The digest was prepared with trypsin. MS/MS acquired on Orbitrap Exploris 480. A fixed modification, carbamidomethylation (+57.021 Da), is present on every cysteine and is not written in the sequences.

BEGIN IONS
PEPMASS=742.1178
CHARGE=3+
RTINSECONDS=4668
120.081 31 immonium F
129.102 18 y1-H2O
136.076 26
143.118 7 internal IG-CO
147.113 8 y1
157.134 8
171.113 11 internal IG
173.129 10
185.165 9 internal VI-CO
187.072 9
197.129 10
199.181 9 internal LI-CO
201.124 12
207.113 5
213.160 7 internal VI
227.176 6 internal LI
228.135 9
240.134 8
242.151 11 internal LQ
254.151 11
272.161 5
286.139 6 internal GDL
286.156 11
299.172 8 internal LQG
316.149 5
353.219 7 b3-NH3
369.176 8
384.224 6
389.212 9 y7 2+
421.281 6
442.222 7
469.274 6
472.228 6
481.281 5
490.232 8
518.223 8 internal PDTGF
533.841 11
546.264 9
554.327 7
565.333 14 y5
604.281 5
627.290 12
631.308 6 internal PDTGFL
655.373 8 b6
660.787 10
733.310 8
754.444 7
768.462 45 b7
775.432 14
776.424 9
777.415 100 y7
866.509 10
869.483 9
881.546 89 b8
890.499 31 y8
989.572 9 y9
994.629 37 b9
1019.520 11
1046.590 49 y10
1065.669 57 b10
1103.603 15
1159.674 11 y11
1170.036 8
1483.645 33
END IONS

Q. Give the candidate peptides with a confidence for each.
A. KLQGDLIILAIGVIPDTGFLK (prob. 0.99)